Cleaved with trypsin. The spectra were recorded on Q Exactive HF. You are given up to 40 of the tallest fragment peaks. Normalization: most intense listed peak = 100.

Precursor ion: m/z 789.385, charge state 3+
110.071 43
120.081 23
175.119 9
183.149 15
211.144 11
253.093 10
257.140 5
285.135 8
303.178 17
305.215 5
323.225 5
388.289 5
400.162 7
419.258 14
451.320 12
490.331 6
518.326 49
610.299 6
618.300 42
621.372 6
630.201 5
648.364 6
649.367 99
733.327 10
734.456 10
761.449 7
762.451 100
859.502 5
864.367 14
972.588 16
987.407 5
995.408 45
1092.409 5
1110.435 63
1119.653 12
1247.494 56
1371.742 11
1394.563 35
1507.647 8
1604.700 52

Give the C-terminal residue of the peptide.
Residue: arginine (R).

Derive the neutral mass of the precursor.
2365.133 Da, from (m/z − 1.00728) × 3.

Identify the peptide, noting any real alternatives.
(tmtpro)-NVMIPIFHDMMDWEQR, probability 99%

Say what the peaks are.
{"175.119": "y1", "303.178": "y2", "618.300": "y4", "733.327": "y5", "864.367": "y6", "995.408": "y7", "1110.435": "y8", "1247.494": "y9", "1394.563": "y10", "1507.647": "y11", "1604.700": "y12", "419.258": "b1", "518.326": "b2", "649.367": "b3", "762.451": "b4", "859.502": "b5", "972.588": "b6", "1119.653": "b7", "1371.742": "b9", "490.331": "a2", "621.372": "a3", "734.456": "a4", "183.149": "int. IP-CO", "211.144": "int. IP", "253.093": "int. HD", "257.140": "int. FH-CO", "285.135": "int. FH", "400.162": "int. FHD", "610.299": "int. PIFHD", "110.071": "H immonium", "120.081": "F immonium", "305.215": "cleaved tag"}